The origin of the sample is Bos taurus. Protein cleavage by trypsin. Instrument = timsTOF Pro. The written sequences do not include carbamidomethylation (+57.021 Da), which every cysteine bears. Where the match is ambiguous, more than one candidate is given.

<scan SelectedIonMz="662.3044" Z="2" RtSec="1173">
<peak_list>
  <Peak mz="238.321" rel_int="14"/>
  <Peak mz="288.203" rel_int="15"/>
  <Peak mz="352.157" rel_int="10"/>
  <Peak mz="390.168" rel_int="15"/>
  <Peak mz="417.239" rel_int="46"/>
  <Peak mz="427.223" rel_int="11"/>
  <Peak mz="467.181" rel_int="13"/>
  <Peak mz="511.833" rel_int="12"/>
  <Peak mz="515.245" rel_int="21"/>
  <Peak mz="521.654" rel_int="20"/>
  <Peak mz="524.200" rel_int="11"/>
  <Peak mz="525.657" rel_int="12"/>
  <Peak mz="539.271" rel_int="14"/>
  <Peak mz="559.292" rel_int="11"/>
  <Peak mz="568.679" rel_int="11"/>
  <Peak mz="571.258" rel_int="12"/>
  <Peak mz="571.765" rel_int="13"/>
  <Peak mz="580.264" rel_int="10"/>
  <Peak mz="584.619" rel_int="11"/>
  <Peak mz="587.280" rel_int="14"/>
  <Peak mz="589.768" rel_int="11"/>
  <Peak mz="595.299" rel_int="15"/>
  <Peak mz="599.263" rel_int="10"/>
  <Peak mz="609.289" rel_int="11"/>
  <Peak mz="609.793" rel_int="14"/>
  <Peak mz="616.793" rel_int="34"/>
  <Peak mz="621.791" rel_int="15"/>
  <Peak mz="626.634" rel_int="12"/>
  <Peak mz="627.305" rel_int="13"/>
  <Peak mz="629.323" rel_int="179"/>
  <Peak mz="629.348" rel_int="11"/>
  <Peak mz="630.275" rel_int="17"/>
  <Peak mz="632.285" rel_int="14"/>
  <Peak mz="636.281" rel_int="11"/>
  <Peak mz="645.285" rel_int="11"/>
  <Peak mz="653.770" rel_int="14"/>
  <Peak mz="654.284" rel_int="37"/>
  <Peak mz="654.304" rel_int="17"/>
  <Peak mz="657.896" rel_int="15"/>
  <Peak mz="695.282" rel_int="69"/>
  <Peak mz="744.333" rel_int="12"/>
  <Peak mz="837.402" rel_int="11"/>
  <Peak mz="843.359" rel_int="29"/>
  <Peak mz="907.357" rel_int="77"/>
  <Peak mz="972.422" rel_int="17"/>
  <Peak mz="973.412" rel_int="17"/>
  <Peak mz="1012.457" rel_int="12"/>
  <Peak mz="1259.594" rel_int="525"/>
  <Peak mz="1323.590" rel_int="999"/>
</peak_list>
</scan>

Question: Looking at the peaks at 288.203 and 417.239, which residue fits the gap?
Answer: Delta = 129.036; match: glutamate (E) (residue mass 129.043).

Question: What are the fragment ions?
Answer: 288.203 y2 +LR; 417.239 y3 +E; 629.323 y5 +PD; 515.245 y8 2+ +ERD; 580.264 b4; 695.282 b5 +D; 907.357 b7 +PD; 1012.457 y8-NH3; 843.359 b7-CH4SO; 1323.590 precursor

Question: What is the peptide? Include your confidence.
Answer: FM[Oxidation]ERDPDELR
Confidence in the match: very high, 99%
Other possibilities: none

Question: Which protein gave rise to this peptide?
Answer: Ubiquitin carboxyl-terminal hydrolase isozyme L3 (UCHL3, Q2TBG8), residues 212 to 221.

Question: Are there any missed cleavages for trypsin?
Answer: The number of missed sites is 1: after R4.

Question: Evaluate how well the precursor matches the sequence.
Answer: Referenced to the computed m/z of 662.3035, the error is +1.3 ppm.